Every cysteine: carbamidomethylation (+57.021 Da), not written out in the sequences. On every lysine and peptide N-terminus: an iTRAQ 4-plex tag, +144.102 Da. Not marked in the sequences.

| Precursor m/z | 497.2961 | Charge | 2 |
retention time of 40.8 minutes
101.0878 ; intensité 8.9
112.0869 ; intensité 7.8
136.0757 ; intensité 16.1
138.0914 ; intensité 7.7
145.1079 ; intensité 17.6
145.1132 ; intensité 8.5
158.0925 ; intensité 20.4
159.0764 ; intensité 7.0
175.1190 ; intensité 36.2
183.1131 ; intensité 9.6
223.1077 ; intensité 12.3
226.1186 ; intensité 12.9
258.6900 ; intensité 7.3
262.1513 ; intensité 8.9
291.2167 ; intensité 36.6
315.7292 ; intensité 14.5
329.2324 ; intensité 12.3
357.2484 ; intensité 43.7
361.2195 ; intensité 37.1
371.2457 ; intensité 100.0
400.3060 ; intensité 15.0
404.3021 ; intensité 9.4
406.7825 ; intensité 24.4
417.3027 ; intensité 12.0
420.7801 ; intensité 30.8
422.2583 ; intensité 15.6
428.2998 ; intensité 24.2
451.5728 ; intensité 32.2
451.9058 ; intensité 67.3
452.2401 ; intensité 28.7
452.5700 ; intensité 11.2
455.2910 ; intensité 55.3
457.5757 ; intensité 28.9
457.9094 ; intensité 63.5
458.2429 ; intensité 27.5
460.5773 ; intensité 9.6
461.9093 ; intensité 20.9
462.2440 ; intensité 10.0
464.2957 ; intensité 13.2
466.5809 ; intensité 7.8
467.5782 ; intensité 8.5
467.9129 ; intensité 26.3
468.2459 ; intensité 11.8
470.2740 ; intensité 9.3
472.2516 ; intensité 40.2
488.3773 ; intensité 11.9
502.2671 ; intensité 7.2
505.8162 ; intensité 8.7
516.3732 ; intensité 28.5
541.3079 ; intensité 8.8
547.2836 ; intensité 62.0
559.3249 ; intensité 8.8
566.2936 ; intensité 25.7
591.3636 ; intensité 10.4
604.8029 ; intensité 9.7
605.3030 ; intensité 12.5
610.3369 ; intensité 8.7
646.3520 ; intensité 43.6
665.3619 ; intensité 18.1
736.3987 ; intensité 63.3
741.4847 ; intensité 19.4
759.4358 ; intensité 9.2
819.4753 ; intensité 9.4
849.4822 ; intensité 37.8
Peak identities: 112.09 (R-NH3 immonium), 136.08 (Y immonium), 145.11 (cleaved tag), 158.09 (y1-NH3), 175.12 (y1), 329.23 (b2), 400.31 (a3), 428.30 (b3), 566.29 (y4), 591.36 (b4), 665.36 (y5), 736.40 (y6), 819.48 (b6)
Matches:
1) LAVYIDR, confident, 99%
Modifications: only the fixed ones
Chemical formula: C43[13C]3H76N11[15N]O12
Calculated monoisotopic mass: 992.5777 Da
Intensity explained: 19%
Protein match: Prelamin-A/C (LMNA, P02545)
Location: 42-48
Observed mass: 992.578 Da

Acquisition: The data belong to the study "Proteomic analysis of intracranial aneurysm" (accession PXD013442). Species sampled: Homo sapiens. Sample conditions: material: brain vessel tissue; groups in itraq mix: control and three intracranial aneurysm subgroups (pooled). Peptides were generated by digestion with trypsin. The fragmentation method was HCD, and the measurements were made on LTQ Orbitrap.